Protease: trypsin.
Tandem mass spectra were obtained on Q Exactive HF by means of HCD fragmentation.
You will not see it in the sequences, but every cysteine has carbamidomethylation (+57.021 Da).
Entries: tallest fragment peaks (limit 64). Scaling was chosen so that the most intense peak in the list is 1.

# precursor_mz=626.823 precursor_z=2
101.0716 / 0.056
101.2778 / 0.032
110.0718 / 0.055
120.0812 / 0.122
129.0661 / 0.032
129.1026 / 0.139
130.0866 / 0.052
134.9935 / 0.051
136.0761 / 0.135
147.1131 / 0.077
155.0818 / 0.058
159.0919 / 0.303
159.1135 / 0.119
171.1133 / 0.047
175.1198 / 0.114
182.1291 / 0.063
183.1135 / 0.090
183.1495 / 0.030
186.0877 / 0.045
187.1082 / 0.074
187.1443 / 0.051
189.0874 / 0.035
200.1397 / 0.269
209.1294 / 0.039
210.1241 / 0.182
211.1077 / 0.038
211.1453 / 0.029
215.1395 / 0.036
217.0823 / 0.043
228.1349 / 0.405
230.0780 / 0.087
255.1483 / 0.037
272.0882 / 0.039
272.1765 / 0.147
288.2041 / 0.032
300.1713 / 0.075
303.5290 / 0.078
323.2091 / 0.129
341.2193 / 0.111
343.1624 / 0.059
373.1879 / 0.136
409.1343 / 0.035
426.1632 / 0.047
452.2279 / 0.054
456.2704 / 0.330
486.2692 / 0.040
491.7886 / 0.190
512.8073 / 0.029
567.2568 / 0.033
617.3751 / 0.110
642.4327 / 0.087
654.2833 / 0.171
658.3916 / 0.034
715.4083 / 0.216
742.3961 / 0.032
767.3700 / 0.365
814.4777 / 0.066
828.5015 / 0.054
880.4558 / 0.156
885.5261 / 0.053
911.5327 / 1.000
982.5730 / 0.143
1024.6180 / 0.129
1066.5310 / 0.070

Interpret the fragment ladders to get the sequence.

With m/z 626.823 and charge 2+, the precursor has a neutral mass of 1251.631 Da.

Here is the y series, read from the C-terminus and starting from water plus a proton (19.018):
y1 175.1198: +156.1020 = R
y3 452.2279: +277.1081 = possibly N + Y (order not shown)
y4 567.2568: +115.0289 = D
y5 654.2833: +87.0265 = S
y6 767.3700: +113.0867 = L/I
y7 880.4558: +113.0858 = L/I
y8 1066.5310: +186.0752 = W
From the final y ion to the full peptide (MH+): 186.11 = possibly S + V (order not shown)

Reading the b ions from the N-terminus, with a proton (1.007) as the start:
b2 187.1082: +186.1009 = possibly S + V (order not shown)
b3 373.1879: +186.0797 = W
b4 486.2692: +113.0813 = L/I

Sequence with mass gaps: (186.1009 Da)WLLSD(277.1081 Da)R. Leu and Ile weigh the same, so both are written L.

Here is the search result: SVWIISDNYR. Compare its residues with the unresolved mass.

186.1009: SV, 186.100 by calculation
277.1081: NY, 277.106 by calculation
The whole peptide comes to 1251.625 Da, against 1251.631 measured.

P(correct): 0.99
Peak assignments:
m/z 136.0761: imm Y
m/z 159.0919: imm W
m/z 159.1135: a2
m/z 175.1198: y1
m/z 187.1082: b2
m/z 373.1879: b3
m/z 452.2279: y3
m/z 486.2692: b4
m/z 567.2568: y4
m/z 654.2833: y5
m/z 767.3700: y6
m/z 880.4558: y7
m/z 1066.5310: y8